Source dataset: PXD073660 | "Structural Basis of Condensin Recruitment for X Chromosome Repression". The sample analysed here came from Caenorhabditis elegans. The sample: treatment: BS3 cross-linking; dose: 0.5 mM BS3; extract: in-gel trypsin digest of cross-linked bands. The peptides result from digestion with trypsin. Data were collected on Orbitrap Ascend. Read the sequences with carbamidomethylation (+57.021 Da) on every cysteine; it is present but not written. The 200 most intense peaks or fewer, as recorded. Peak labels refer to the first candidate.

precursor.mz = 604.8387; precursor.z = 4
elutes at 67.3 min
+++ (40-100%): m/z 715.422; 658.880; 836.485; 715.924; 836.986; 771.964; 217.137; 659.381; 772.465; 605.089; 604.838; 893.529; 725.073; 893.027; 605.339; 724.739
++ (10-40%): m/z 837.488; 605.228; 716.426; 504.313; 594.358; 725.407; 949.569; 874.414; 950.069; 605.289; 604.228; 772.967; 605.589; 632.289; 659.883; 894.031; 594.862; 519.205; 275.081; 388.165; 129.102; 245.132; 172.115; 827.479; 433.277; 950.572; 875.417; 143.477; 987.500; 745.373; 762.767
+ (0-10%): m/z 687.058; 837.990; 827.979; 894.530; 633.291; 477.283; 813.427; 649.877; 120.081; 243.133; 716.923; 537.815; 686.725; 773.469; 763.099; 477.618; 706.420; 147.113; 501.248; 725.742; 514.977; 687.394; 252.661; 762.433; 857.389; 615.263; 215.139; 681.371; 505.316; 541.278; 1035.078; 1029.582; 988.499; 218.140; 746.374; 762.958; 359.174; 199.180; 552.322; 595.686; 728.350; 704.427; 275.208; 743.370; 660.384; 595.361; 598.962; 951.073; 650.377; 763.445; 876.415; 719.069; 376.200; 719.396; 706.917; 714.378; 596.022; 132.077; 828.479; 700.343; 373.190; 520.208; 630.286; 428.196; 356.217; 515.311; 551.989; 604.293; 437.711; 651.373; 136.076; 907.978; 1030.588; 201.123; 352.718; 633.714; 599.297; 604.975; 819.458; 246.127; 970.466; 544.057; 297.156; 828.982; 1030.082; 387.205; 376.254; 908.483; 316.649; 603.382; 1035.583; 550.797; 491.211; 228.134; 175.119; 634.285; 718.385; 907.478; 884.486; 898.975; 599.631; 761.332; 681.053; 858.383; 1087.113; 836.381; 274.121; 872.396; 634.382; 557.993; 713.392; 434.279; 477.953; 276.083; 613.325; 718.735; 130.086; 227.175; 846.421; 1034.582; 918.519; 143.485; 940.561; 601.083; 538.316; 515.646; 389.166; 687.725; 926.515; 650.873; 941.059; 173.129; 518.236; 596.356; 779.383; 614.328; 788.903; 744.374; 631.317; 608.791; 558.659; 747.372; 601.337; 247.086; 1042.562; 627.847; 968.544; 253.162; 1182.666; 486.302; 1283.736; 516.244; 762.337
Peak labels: 129.102 y1-18, 130.086 y1-17, 147.113 y1, 173.129 internal TV-28, 199.180 internal LL-28, 201.123 internal TV, 215.139 internal LE-28, 217.137 a2, 218.140 a2 13C, 227.175 internal LL, 228.134 internal IN, 243.133 internal LE, 245.132 b2, 246.127 internal CL-28, 247.086 internal NC-28, 252.661 y5^2, 253.162 y5^2 13C, 274.121 internal CL, 275.081 internal NC, 275.208 y2, 276.083 internal NC 13C, 352.718 y7^2, 356.217 internal LLE, 359.174 b3, 376.254 y3, 387.205 internal CLL, 388.165 internal INC, 389.166 internal INC 13C, 433.277 y4, 434.279 y4 13C, 477.283 y13^3, 477.618 y13^3 13C, 477.953 y13^3 13C2, 486.302 y5-18, 491.211 a4, 501.248 internal INCL, 504.313 y5, 505.316 y5 13C, 514.977 y14^3, 515.311 y14^3 13C, 515.646 y14^3 13C2, 519.205 b4, 520.208 b4 13C, 537.815 y10^2, 538.316 y10^2 13C, 557.993 y15^3, 594.358 y11^2, 594.862 y11^2 13C, 595.361 y11^2 13C2, 595.686 y16^3, 596.022 y16^3 13C, 596.356 y16^3 13C2, 604.293 a5, 604.838 parent^4, 605.089 parent^4 13C, 605.339 parent^4 13C2, 605.589 parent^4 13C3, 615.263 b5-17, 632.289 b5, 633.291 b5 13C, 649.877 y12-18^2, 650.377 y12-18^2 13C, 650.873 y12-18^2 13C2, 658.880 y12^2, 659.381 y12^2 13C, 659.883 y12^2 13C2, 660.384 y12^2 13C3, 686.725 y18^3, 687.058 y18^3 13C, 687.394 y18^3 13C2, 687.725 y18^3 13C3, 704.427 y7, 706.420 y13-18^2, 706.917 y13-18^2 13C, 715.422 y13^2, 715.924 y13^2 13C, 716.426 y13^2 13C2, 716.923 y13^2 13C3, 724.739 y19^3, 725.073 y19^3 13C, 725.407 y19^3 13C2, 725.742 y19^3 13C3, 728.350 b6-17, 745.373 b6, 746.374 b6 13C, 747.372 b6 13C2, 762.433 y20^3, 762.767 y20^3 13C, 762.958 y14-18^2, 763.099 y20^3 13C2, 771.964 y14^2, 772.465 y14^2 13C, 772.967 y14^2 13C2, 773.469 y14^2 13C3, 819.458 y8, 827.479 y15-18^2, 827.979 y15-18^2 13C, 828.479 y15-18^2 13C2, 828.982 y15-18^2 13C3, 836.485 y15^2, 836.986 y15^2 13C, 837.488 y15^2 13C2, 837.990 y15^2 13C3, 846.421 a7, 857.389 b7-17, 874.414 b7, 875.417 b7 13C, 876.415 b7 13C2, 893.027 y16^2, 893.529 y16^2 13C, 894.031 y16^2 13C2, 894.530 y16^2 13C3, 898.975 b15-17^2, 907.478 b15^2, 907.978 b15^2 13C, 908.483 b15^2 13C2, 918.519 y9, 940.561 y17-18^2, 941.059 y17-18^2 13C, 949.569 y17^2, 950.069 y17^2 13C, 950.572 y17^2 13C2, 951.073 y17^2 13C3, 970.466 b8-17, 987.500 b8, 988.499 b8 13C, 1029.582 y18^2, 1030.082 y18^2 13C, 1030.588 y18^2 13C2
Peptide candidates: {"MINCLLELLELRVDTVAGTKK": "almost certain, 99%"}
Calculated monoisotopic mass: 2415.3229 Da; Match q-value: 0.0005; Protein: Condensin complex subunit 1 (dpy-28, Q9U2M1); Species: Caenorhabditis elegans; Observed mass: 2415.326 Da; Stretches of unproven order: none